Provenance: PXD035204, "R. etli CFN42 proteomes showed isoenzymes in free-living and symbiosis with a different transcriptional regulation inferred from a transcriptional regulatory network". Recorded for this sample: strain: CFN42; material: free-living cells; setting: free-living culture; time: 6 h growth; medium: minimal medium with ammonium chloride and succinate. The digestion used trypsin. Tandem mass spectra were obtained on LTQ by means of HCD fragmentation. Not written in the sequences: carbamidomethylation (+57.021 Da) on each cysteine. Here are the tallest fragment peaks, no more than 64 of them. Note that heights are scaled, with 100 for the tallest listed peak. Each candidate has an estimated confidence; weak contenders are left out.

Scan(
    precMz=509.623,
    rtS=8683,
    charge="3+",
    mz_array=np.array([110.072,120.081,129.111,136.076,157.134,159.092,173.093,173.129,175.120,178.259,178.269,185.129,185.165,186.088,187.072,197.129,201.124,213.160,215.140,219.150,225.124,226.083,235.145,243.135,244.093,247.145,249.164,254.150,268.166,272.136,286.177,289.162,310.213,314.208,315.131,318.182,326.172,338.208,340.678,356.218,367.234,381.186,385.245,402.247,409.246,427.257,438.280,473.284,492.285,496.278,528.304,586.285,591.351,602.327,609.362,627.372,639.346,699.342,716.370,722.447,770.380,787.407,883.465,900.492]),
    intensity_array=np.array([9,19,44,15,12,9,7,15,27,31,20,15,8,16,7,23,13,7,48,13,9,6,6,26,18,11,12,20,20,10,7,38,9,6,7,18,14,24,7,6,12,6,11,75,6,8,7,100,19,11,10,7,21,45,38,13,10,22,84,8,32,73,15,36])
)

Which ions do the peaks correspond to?
- y1 +R, 175.120
- y2 +N, 289.162
- y3 +I, 402.247
- y4 +A, 473.284
- y5 +E, 602.327
- y6 +N, 716.370
- y7 +A, 787.407
- y8 +L, 900.492
- b2 +EI, 243.135
- b3 +I, 356.218
- b4 +A, 427.257
- b5 +T, 528.304
- b6 +V, 627.372
- y2-NH3, 272.136
- y6-NH3, 699.342
- y7-NH3, 770.380
- y8-NH3, 883.465
- b2-H2O, 225.124
- b3-H2O, 338.208
- b4-H2O, 409.246
- b6-H2O, 609.362
- b7-H2O, 722.447
- a2, 215.140
- internal IA-CO, 157.134
- internal AT, 173.093
- internal TV-CO, 173.129
- internal IA, 185.129
- internal VL-CO, 185.165
- internal AN, 186.088
- internal TV, 201.124
- internal VL, 213.160
- internal NE-H2O, 226.083
- internal NE, 244.093
- internal IAT-H2O, 268.166
- internal IAT, 286.177
- internal TVL, 314.208
- internal ANE, 315.131
- internal IATV, 385.245

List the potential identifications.
EIIATVLANEAINR
Assignment confidence: very high, 99%

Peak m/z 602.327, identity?
Peak m/z 602.327 -> y5: the last 5 residues (EAINR), charge 1+.

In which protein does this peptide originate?
NAD-specific glutamate dehydrogenase protein (RHE_CH04105, Q2K2T8), residues 1315 to 1328.

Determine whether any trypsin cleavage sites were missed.
No missed sites.

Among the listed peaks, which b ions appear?
b2, b3, b4, b5 and b6.